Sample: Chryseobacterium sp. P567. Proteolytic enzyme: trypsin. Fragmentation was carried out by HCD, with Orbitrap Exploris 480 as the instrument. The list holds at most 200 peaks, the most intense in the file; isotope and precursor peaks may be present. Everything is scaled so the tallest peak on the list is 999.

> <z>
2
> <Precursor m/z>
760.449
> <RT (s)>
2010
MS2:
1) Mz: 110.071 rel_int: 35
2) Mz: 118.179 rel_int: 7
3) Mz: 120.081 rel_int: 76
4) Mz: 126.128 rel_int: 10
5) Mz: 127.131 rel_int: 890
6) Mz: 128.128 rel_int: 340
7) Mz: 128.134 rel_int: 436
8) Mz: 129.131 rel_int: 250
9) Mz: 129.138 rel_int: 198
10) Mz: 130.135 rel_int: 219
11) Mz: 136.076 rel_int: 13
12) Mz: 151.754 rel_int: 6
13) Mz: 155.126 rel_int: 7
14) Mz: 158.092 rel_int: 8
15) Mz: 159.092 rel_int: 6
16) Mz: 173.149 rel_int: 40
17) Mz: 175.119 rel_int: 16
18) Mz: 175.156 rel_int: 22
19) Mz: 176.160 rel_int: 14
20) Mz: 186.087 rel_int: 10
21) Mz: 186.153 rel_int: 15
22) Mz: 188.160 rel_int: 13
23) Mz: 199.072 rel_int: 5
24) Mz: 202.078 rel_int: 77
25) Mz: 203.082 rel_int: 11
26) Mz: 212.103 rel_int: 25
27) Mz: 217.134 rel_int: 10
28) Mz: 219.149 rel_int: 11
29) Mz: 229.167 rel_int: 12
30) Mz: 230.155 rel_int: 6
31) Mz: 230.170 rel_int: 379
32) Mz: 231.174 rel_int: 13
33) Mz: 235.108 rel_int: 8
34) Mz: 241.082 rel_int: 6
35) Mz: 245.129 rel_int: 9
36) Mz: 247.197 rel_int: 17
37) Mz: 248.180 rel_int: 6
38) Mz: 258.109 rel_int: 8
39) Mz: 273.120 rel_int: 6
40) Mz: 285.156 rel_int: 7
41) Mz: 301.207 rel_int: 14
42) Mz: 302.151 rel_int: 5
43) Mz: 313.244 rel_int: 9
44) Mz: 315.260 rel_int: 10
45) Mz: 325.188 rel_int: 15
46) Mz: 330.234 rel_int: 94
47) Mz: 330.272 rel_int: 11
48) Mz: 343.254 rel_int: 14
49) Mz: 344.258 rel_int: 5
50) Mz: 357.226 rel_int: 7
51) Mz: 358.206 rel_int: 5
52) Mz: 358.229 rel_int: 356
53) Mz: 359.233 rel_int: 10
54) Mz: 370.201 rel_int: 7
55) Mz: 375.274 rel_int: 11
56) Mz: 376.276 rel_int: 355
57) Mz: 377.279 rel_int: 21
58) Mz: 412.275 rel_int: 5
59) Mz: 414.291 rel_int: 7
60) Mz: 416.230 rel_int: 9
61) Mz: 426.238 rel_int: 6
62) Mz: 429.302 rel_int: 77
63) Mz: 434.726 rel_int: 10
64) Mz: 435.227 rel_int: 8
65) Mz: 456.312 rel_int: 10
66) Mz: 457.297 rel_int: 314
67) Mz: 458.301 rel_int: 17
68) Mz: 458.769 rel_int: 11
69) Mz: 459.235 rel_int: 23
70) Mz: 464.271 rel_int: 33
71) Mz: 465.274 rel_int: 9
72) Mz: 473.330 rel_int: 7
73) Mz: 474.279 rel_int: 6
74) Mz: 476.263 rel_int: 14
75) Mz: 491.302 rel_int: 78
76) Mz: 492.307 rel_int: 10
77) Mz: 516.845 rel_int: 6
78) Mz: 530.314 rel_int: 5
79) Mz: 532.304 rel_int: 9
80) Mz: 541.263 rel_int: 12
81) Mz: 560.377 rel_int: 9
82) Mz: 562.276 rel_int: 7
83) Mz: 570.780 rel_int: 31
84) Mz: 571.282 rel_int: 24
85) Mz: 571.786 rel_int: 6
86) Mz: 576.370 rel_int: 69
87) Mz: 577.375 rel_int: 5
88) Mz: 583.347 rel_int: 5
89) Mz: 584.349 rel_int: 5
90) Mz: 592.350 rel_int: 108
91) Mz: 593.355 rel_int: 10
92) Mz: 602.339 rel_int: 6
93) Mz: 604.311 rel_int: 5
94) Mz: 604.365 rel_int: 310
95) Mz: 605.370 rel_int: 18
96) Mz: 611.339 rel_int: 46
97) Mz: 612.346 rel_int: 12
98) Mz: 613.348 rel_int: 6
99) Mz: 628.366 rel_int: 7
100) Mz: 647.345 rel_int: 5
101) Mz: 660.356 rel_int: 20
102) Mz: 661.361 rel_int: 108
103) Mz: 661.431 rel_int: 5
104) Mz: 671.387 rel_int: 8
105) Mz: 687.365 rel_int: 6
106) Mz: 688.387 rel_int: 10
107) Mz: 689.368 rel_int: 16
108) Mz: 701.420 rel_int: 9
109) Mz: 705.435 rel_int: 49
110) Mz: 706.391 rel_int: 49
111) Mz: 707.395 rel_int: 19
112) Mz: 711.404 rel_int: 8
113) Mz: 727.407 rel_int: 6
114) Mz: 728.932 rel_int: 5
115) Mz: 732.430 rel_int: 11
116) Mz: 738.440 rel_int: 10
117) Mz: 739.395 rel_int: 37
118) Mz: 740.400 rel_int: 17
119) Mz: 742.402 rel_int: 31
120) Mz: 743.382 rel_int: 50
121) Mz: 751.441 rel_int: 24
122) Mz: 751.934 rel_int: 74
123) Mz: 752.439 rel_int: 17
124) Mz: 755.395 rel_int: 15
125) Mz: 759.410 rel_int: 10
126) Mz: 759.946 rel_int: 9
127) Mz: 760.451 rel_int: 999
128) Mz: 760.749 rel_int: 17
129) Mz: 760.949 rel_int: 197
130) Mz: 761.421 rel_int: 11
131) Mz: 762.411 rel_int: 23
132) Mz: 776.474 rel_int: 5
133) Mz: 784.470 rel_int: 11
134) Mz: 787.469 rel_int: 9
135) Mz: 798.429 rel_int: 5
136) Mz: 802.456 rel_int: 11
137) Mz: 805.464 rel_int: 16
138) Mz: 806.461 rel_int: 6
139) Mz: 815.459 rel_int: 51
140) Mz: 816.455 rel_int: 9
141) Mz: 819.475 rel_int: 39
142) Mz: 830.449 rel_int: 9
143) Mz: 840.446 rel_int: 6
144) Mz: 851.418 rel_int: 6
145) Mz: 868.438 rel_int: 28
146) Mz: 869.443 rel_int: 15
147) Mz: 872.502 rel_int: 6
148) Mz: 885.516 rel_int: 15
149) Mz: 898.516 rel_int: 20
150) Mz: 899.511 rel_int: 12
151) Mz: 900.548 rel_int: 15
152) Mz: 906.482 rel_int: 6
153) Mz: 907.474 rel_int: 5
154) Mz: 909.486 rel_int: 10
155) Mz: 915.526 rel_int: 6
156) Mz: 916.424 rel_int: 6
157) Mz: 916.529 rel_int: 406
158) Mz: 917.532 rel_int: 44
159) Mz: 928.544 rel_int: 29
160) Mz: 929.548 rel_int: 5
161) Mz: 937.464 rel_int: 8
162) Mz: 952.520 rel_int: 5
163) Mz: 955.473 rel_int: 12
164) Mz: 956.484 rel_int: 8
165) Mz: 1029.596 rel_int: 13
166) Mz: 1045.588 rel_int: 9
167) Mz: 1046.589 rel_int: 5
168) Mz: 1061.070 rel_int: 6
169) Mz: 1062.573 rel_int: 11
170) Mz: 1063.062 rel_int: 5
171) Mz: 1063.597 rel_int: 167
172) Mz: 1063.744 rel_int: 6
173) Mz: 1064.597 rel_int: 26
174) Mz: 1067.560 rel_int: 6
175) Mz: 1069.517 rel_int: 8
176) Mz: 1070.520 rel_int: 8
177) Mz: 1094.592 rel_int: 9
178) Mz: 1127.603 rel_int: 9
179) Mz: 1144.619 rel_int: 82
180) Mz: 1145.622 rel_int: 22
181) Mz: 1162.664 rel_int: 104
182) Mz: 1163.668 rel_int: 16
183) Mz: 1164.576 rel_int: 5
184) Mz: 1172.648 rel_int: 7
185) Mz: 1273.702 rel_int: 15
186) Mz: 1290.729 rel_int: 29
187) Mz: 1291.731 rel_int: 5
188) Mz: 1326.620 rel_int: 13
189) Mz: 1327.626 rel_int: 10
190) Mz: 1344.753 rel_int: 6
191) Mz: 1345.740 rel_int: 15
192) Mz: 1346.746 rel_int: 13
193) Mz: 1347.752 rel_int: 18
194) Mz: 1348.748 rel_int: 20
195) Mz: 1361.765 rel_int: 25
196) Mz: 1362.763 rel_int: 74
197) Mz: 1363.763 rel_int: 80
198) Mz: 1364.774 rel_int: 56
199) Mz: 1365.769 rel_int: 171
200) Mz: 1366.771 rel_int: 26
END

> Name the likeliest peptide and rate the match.
[TMT6plex]-QVFPNLTDK[TMT6plex]
How sure: 0.99

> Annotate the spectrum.
120.08 = immonium F; 126.13 = reporter ion; 127.13 = reporter ion; 128.13 = reporter ion; 128.13 = reporter ion; 129.13 = reporter ion; 129.14 = reporter ion; 130.14 = reporter ion; 212.10 = internal PN; 217.13 = internal FP-CO; 230.17 = whole tag; 231.17 = whole tag M+1; 245.13 = internal FP; 325.19 = internal PNL; 330.23 = a1; 358.23 = b1; 359.23 = b1 M+1; 376.28 = y1; 377.28 = y1 M+1; 429.30 = a2; 457.30 = b2; 458.30 = b2 M+1; 458.77 = y6++; 474.28 = y2-NH3; 491.30 = y2; 492.31 = y2 M+1; 532.30 = y7++; 541.26 = internal PNLTD; 576.37 = a3; 577.38 = a3 M+1; 592.35 = y3; 593.36 = y3 M+1; 604.37 = b3; 605.37 = b3 M+1; 701.42 = b4; 705.44 = y4; 751.44 = precursor-H2O++; 751.93 = precursor-NH3++; 752.44 = precursor-NH3++ M+1; 760.45 = precursor++; 760.95 = precursor++ M+1; 787.47 = a5; 798.43 = b5-NH3; 802.46 = y5-NH3; 815.46 = b5; 816.46 = b5 M+1; 819.48 = y5; 898.52 = y6-H2O; 899.51 = y6-H2O M+1; 900.55 = a6; 916.53 = y6; 917.53 = y6 M+1; 928.54 = b6; 929.55 = b6 M+1; 1029.60 = b7; 1045.59 = y7-H2O; 1046.59 = y7-H2O M+1; 1063.60 = y7; 1064.60 = y7 M+1; 1127.60 = b8-NH3; 1144.62 = b8; 1145.62 = b8 M+1; 1162.66 = y8; 1163.67 = y8 M+1

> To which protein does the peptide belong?
C-type cytochrome (EU348_18220, A0A411DRN9, Chryseobacterium indologenes), residues 107 to 115 (not unique: other genes encoding it, 1).

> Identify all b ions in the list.
b1, b2, b3, b4, b5, b6, b7 and b8.